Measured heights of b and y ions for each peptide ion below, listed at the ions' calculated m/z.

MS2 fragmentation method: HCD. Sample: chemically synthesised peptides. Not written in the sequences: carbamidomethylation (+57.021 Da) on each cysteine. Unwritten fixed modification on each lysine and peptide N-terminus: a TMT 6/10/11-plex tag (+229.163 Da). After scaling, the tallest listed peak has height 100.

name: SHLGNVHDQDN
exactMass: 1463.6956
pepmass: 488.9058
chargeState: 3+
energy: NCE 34
# Ion m/z | Intensity | ion
133.061 | 26 | y1
227.634 | 27 | b2(2+)
248.088 | 6 | y2
284.176 | 9 | b3(2+)
312.687 | 10 | b4(2+)
317.202 | 11 | b1
369.708 | 29 | b5(2+)
376.146 | 1 | y3
419.243 | 15 | b6(2+)
454.261 | 100 | b2
487.772 | 13 | b7(2+)
545.286 | 40 | b8(2+)
567.345 | 7 | b3
609.315 | 6 | b9(2+)
624.367 | 4 | b4
628.232 | 5 | y5
666.828 | 23 | b10(2+)
727.301 | 1 | y6
738.410 | 12 | b5
837.478 | 20 | b6
841.344 | 2 | y7
898.365 | 7 | y8
$$$$

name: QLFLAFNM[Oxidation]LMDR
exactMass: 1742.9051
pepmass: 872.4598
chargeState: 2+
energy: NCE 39
# Ion m/z | Intensity | ion
175.119 | 82 | y1
290.146 | 7 | y2
358.229 | 100 | b1
421.186 | 5 | y3
471.313 | 57 | b2
534.270 | 11 | y4
618.381 | 52 | b3
731.465 | 39 | b4
802.502 | 52 | b5
949.571 | 7 | b6
1013.454 | 2 | y8
1063.614 | 15 | b7
1273.607 | 2 | y10
$$$$

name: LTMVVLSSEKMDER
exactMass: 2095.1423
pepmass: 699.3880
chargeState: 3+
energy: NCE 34
# Ion m/z | Intensity | ion
175.119 | 18 | y1
304.162 | 100 | y2
343.254 | 14 | b1
419.188 | 2 | y3
444.302 | 5 | b2
454.247 | 6 | y5(2+)
550.229 | 1 | y4
575.342 | 8 | b3
605.800 | 3 | y8(2+)
662.342 | 3 | y9(2+)
674.411 | 13 | b4
711.877 | 3 | y10(2+)
761.411 | 2 | y11(2+)
773.479 | 12 | b5
773.968 | 4 | b10(2+)
826.931 | 2 | y12(2+)
839.488 | 2 | b11(2+)
877.455 | 8 | y13(2+)
886.563 | 4 | b6
897.001 | 66 | b12(2+)
961.523 | 8 | b13(2+)
973.595 | 1 | b7
1123.562 | 1 | y7
1210.594 | 2 | y8
$$$$

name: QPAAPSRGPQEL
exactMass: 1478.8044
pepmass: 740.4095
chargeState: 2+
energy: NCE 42
# Ion m/z | Intensity | ion
132.102 | 3 | y1
358.229 | 100 | b1
455.282 | 8 | b2
469.274 | 5 | b7(2+)
486.256 | 6 | y4
497.785 | 2 | b8(2+)
526.319 | 20 | b3
543.277 | 4 | y5
597.356 | 41 | b4
610.341 | 2 | b10(2+)
674.862 | 2 | b11(2+)
699.378 | 3 | y6
781.441 | 5 | b6
786.410 | 2 | y7
883.463 | 20 | y8
954.500 | 9 | y9
1025.537 | 8 | y10
1122.590 | 86 | y11
$$$$

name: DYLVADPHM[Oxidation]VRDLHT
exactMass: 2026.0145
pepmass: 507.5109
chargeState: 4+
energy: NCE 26
# Ion m/z | Intensity | ion
120.066 | 3 | y1
257.124 | 3 | y2
342.171 | 1 | y8(3+)
345.197 | 3 | b1
370.208 | 5 | y3
374.522 | 57 | y9(3+)
412.865 | 5 | y10(3+)
436.544 | 10 | y11(3+)
444.224 | 1 | y7(2+)
469.566 | 6 | y12(3+)
508.260 | 61 | b2
512.753 | 14 | y8(2+)
553.278 | 4 | b12(3+)
561.280 | 97 | y9(2+)
618.793 | 18 | y10(2+)
621.345 | 100 | b3
636.659 | 2 | b14(3+)
641.337 | 1 | y5
644.316 | 2 | b9(2+)
654.312 | 56 | y11(2+)
703.846 | 14 | y12(2+)
720.413 | 23 | b4
740.405 | 1 | y6
791.450 | 2 | b5
887.440 | 1 | y7
906.477 | 14 | b6
$$$$